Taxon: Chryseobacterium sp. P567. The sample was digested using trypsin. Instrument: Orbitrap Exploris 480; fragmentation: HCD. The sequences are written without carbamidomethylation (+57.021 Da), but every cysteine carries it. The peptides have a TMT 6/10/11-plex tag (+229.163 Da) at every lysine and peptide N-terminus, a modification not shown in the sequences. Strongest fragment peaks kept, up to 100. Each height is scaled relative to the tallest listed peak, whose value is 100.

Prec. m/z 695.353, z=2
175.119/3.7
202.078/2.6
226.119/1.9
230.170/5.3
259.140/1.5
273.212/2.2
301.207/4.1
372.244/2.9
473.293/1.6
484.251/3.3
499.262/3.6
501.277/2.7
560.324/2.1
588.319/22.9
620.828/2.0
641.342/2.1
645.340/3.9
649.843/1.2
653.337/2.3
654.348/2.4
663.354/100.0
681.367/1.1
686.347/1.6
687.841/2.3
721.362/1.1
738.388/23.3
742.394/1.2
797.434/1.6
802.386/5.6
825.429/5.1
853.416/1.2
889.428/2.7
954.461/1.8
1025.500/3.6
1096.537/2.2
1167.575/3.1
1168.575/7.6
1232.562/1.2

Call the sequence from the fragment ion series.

The precursor ion at m/z 695.353 carries charge 2+, so its neutral mass is 1388.691 Da.

y series, reading in from the C-terminus, initial value water plus a proton (19.018):
y1 175.119: +156.101 = R
y ion 501.277: +326.158 = a gap, left open
y ion 802.386: +301.109 = perhaps D + W (order unknown)
Difference between MH+ and the last y ion: 587.31 = a gap, left open

For the b series, read from the N-terminus and start from a proton (1.007):
b1 301.207: +300.200 = A with the terminal +229.16
b2 372.244: +71.037 = A
b3 473.293: +101.049 = T
b4 588.319: +115.026 = D
b5 645.340: +57.021 = G
b6 742.394: +97.054 = P
b7 889.428: +147.034 = M(+15.99)

What the steps support is AATDGPM[Oxidation][gap 326.158]R; they leave the rest open.

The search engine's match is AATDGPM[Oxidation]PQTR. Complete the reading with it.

326.158 Da is PQT, whose residues add up to 326.159.
Calculated mass 1388.692 Da; observed 1388.691 Da.

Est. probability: 99%
Peak labels: 663.354 = prec-CH4SO++, 738.388 = y7-CH4SO, 588.319 = b4, 802.386 = y7, 230.170 = whole tag, 825.429 = b7-CH4SO, 301.207 = b1, 645.340 = b5, 175.119 = y1, 1025.500 = y10-CH4SO, 484.251 = y4-NH3, 372.244 = b2, 501.277 = y4, 889.428 = b7, 1096.537 = b9-H2O, 273.212 = a1, 560.324 = a4, 954.461 = y9-CH4SO, 473.293 = b3, 686.347 = prec-H2O++, 259.140 = y2-NH3, 742.394 = b6, 853.416 = y8-CH4SO, 681.367 = y6-CH4SO